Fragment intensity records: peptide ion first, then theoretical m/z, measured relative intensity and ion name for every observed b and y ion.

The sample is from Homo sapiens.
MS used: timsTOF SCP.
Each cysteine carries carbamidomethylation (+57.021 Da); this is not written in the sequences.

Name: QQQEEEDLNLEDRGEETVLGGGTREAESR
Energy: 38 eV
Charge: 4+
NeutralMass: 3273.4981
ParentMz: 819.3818
MZ;INTENSITY;ion
257.124;66;b2
262.151;57;y2
385.183;26;b3
391.194;82;y3
462.231;66;y4
591.273;56;y5
643.268;45;b5
666.847;21;y13(2+)
731.368;100;y14(2+)
747.374;81;y6
772.311;45;b6
824.400;42;y16(2+)
848.422;10;y7
1000.422;25;b8
1024.486;59;y19(2+)

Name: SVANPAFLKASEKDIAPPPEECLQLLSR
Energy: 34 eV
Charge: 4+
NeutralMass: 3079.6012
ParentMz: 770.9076
MZ;INTENSITY;ion
258.145;50;b3
262.151;76;y2
308.692;58;y5(2+)
372.188;61;b4
375.235;23;y3
469.241;55;b5
488.319;100;y4
540.278;39;b6
616.378;33;y5
622.819;35;y10(2+)
671.345;47;y11(2+)
672.370;77;b13(2+)
687.346;20;b7
719.872;56;y12(2+)
729.462;51;y6
800.430;52;b8
821.944;23;b16(2+)
870.470;91;b17(2+)
889.492;11;y7
1018.535;51;y8
1343.732;8;b13

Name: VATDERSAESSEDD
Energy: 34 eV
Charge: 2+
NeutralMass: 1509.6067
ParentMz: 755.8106
MZ;INTENSITY;ion
249.072;100;y2
272.160;19;b3
378.114;66;y3
387.187;78;b4
465.146;61;y4
516.230;51;b5
552.178;58;y5
672.331;30;b6
681.221;44;y6
752.258;21;y7
759.363;54;b7
830.400;31;b8
839.290;24;y8
959.443;39;b9
1046.475;63;b10

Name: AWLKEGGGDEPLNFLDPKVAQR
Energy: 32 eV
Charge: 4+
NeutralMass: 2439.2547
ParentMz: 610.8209
MZ;INTENSITY;ion
258.124;83;b2
303.178;21;y2
349.719;61;y6(2+)
374.215;57;y3
463.775;54;y8(2+)
473.283;35;y4
537.309;56;y9(2+)
594.330;97;y10(2+)
601.378;9;y5
627.312;54;b12(2+)
628.345;10;b5
650.872;23;y11(2+)
685.367;37;b6
698.431;100;y6
699.399;47;y12(2+)
757.867;38;b14(2+)
813.458;9;y7
821.433;58;y14(2+)
914.437;35;b9
926.542;29;y8
1043.479;26;b10
1073.610;55;y9
1187.653;49;y10

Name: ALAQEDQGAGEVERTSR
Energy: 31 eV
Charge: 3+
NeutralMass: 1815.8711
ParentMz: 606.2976
MZ;INTENSITY;ion
256.166;44;b3
363.199;20;y3
374.209;68;y6(2+)
384.224;46;b4
438.730;17;y7(2+)
467.241;66;y8(2+)
502.760;40;y9(2+)
513.267;57;b5
519.300;18;y4
531.270;76;y10(2+)
595.300;100;y11(2+)
628.294;20;b6
648.342;25;y5
652.813;71;y12(2+)
717.334;69;y13(2+)
781.364;78;y14(2+)
816.882;31;y15(2+)
933.475;9;y8

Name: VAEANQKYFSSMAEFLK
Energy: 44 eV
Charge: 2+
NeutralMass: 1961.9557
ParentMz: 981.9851
MZ;INTENSITY;ion
260.197;74;y2
371.193;91;b4
407.265;100;y3
485.235;55;b5
536.308;96;y4
607.345;35;y5
613.294;61;b6
738.385;66;y6
741.389;59;b7
825.417;27;y7
904.452;73;b8
912.450;54;y8
1051.521;12;b9
1059.518;92;y9
1138.553;42;b10